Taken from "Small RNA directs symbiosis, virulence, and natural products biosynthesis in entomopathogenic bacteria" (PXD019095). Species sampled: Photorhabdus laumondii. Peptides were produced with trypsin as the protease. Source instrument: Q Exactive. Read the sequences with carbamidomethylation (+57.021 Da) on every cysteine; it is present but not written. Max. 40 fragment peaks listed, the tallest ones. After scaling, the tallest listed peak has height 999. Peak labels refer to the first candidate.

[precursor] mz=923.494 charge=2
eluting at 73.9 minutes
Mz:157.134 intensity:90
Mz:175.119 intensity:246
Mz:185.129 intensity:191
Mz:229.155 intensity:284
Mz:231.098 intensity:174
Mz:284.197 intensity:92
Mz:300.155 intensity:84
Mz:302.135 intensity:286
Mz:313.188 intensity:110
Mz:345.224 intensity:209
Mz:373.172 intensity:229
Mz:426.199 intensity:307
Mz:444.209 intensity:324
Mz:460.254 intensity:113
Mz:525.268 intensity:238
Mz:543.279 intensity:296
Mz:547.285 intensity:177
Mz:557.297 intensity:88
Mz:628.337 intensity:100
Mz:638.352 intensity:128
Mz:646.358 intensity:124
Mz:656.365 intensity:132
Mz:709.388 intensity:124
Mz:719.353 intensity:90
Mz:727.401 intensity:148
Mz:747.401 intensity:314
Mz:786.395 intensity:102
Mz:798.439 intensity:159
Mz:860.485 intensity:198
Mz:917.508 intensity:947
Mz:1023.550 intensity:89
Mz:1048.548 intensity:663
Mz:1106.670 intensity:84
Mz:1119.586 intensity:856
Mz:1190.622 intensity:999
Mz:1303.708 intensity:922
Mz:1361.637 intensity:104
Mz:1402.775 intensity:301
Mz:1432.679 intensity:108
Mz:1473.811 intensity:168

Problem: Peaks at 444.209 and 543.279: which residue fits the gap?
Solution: Measured gap 99.070 versus residue mass 99.068: a match to valine (V).

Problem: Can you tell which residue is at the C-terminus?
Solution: Arginine, written R.

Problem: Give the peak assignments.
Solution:
157.134  int LA-28
175.119  y1
185.129  int LA
231.098  b2
284.197  int AVL
302.135  b3
313.188  int AAAV
345.224  y3
373.172  b4
426.199  b5-18
444.209  b5
460.254  y4
525.268  b6-18
543.279  b6
547.285  y5
628.337  y6-18
638.352  b7-18
646.358  y6
656.365  b7
709.388  b8-18
727.401  b8
747.401  y7
798.439  b9
860.485  y8
917.508  y9
1048.548  y10
1119.586  y11
1190.622  y12
1303.708  y13
1402.775  y14
1473.811  y15

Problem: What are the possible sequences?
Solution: TEAAAVLAAMGLTVSDAVR [0.99]

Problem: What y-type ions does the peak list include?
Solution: y1, y3, y4, y5, y6, y7, y8, y9, y10, y11, y12, y13, y14 and y15.

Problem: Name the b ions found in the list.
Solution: b2, b3, b4, b5, b6, b7, b8 and b9.

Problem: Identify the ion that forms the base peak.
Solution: m/z 1190.622 is assigned as y12, that is, the last 12 residues (AAMGLTVSDAVR), charge 1+.